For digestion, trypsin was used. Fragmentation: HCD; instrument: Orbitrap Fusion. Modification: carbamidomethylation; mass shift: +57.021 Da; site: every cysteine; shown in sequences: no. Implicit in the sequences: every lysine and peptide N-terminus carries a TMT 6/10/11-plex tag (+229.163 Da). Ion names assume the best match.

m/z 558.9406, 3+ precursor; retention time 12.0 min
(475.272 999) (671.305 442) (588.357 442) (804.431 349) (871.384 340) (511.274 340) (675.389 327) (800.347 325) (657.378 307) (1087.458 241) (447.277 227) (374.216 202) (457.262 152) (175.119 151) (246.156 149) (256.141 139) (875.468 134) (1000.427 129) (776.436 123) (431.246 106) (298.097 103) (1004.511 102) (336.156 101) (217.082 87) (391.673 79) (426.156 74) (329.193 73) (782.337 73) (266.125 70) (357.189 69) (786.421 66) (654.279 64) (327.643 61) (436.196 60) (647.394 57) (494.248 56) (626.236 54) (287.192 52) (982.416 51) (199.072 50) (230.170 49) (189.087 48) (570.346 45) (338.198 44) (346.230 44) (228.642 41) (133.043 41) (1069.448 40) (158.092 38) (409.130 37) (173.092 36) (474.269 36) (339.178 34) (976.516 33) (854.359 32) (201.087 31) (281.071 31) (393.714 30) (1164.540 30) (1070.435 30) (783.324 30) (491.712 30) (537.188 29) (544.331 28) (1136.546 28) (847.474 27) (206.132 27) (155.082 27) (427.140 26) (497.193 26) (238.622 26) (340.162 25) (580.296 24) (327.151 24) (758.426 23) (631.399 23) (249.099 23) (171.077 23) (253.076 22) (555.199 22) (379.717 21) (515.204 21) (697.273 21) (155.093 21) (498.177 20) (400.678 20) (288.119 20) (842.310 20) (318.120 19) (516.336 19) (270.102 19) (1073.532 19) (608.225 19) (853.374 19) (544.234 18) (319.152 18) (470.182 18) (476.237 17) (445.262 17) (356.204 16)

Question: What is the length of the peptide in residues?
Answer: 13 amino acid residues.

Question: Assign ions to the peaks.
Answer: {"C(cam) immonium": 133.043, "y1-NH3": 158.092, "internal-ST-H2O": 171.077, "internal-EA-CO": 173.092, "y1": 175.119, "internal-ST": 189.087, "internal-SE-H2O": 199.072, "internal-EA": 201.087, "internal-SE": 217.082, "tag ion": 230.170, "y2": 246.156, "y4++": 256.141, "internal-HQ": 266.125, "internal-CH-CO": 270.102, "b1": 287.192, "internal-SEA": 288.119, "internal-CH": 298.097, "y5-NH3++": 327.643, "y5++": 336.156, "a2": 346.230, "y3-H2O": 356.204, "y3-NH3": 357.189, "y3": 374.216, "y6-H2O++": 391.673, "y6++": 400.678, "internal-ECH-H2O": 409.130, "internal-CHQ": 426.156, "internal-ECH": 427.140, "y7++": 436.196, "a3": 447.277, "b3-H2O": 457.262, "b3": 475.272, "y8-H2O++": 491.712, "y4-NH3": 494.248, "internal-CHQA": 497.193, "internal-AECH": 498.177, "y4": 511.274, "y9++": 544.234, "internal-ECHQ": 555.199, "b4-H2O": 570.346, "b4": 588.357, "a5": 647.394, "y5-NH3": 654.279, "b5-H2O": 657.378, "y5": 671.305, "b5": 675.389, "a6": 776.436, "y6-H2O": 782.337, "y6-NH3": 783.324, "b6-H2O": 786.421, "y6": 800.347, "b6": 804.431, "a7": 847.474, "y7-H2O": 853.374, "y7-NH3": 854.359, "y7": 871.384, "b7": 875.468, "a8": 976.516, "y8-H2O": 982.416, "y8": 1000.427, "b8": 1004.511, "y9-H2O": 1069.448, "y9-NH3": 1070.435, "y9": 1087.458, "a9": 1136.546, "b9": 1164.540}

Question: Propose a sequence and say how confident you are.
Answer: GSTISEAECHQAR
Reliability: confident, 99%
Other possibilities: none found

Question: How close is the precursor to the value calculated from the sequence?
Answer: Theory gives m/z 558.9404; the error is then +0.3 ppm.

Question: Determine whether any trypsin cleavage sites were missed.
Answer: There are none.

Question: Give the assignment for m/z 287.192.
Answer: m/z 287.192 is assigned as b1, that is, the first residue (G), charge 1+.